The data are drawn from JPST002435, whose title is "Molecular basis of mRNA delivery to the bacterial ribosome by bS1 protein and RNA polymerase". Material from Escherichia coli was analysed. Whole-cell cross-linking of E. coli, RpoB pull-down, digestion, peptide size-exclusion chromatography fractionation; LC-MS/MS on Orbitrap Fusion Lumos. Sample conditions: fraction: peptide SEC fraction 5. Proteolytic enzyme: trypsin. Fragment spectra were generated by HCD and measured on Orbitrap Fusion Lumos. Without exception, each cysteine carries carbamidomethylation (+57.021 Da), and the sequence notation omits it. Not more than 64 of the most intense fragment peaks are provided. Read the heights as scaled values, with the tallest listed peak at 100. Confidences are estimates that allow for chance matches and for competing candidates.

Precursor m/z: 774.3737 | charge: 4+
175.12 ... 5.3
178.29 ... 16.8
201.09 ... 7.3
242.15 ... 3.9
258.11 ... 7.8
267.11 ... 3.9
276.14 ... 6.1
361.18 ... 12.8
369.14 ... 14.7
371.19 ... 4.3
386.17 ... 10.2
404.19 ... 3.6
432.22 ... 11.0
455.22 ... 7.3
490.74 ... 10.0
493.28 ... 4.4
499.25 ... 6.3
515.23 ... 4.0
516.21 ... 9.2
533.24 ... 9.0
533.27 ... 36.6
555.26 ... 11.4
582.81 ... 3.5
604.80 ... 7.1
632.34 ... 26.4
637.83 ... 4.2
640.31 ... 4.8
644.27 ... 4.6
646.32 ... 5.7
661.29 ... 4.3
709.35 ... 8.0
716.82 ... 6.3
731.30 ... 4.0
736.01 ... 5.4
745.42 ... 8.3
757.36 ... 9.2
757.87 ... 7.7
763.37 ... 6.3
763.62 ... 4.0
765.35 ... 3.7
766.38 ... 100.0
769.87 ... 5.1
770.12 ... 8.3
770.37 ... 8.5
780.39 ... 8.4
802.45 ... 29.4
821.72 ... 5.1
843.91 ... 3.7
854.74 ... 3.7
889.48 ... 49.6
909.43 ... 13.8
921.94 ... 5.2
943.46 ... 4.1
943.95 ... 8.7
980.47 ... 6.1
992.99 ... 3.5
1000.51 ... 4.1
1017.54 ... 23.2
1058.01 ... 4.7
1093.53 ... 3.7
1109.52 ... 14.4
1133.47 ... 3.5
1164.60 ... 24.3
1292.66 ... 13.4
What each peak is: 175.12 (y1+); 361.18 (y3+); 432.22 (y4+); 533.27 (y5+); 632.34 (y6+); 745.42 (y7+); 802.45 (y8+); 889.48 (y9+); 1017.54 (y10+); 1164.60 (y11+); 582.81 (y11++); 1292.66 (y12+); 943.95 (y17++); 1058.01 (y19++); 1093.53 (y20++); 267.11 (b2+); 493.28 (b4+); 709.35 (b6+); 780.39 (b7+); 909.43 (b8+); 455.22 (b8++); 980.47 (b9+); 490.74 (b9++); 1109.52 (b10+); 555.26 (b10++); 604.80 (b11++); 640.31 (b12++); 716.82 (b13++); 1000.51 (y10-NH3+); 637.83 (y12-H2O++); 766.38 (y14-H2O++); 769.87 (parent-H2O++++); 770.12 (parent-NH3++++); 201.09 (internal EA); 242.15 (internal IQ); 258.11 (internal QE); 276.14 (internal QF); 371.19 (internal IQE); 386.17 (internal QEQ); 404.19 (internal QFQ); 499.25 (internal IQEQ); 533.24 (internal QEQF); 770.37 (parent-NH3++++ isotope)
Sequences that fit: {"HEIISEAEAEVAEIQEQFQSGLVTAGER with an aluminium ion in place of three protons (+23.958 Da); the site is not settled": "90%"}
Neutral mass: 3093.466 Da